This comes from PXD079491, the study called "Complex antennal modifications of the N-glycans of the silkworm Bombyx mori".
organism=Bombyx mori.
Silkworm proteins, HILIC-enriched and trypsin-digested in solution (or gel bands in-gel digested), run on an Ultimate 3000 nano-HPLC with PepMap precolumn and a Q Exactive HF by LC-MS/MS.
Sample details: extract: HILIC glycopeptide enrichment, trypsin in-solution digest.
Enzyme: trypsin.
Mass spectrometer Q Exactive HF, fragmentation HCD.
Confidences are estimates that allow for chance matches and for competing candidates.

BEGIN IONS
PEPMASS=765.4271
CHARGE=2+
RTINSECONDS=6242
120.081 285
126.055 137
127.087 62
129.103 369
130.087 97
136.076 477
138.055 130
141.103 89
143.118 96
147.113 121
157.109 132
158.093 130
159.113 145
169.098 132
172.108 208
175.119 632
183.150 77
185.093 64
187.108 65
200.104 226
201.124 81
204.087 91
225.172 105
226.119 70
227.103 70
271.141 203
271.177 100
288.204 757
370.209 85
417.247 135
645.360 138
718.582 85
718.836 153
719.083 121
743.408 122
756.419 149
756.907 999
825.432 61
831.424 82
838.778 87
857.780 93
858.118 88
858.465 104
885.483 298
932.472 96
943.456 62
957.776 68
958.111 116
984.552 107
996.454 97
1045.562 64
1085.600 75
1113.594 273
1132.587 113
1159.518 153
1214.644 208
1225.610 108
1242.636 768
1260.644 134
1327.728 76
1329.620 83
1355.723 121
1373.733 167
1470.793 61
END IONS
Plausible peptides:
#1 RIQSLTGEVEEIR 99%
Elemental formula: C64H112N20O23; Monoisotopic mass: 1528.8209 Da; Precursor error: +12.2 ppm; Residues whose order the peaks leave open: G7-E8
Labelled peaks: y(1) = 175.12, y(2) = 288.20, y(3) = 417.25, y(5) = 645.36, y(7) = 831.42, y(8) = 932.47, y(9) = 1045.56, y(10) = 1132.59, y(11) = 1260.64, y(12) = 1373.73, b(8) = 885.48, b(9) = 984.55, b(10) = 1113.59, b(11) = 1242.64, b(12) = 1355.72, y(1)-H2O = 157.11, y(1)-NH3 = 158.09, y(2)-NH3 = 271.18, b(7)-NH3^2 = 370.21, b(11)-NH3 = 1225.61, a(10) = 1085.60, a(11) = 1214.64, a(12) = 1327.73, prec-H2O^2 = 756.42, prec-NH3^2 = 756.91, internal-SL = 201.12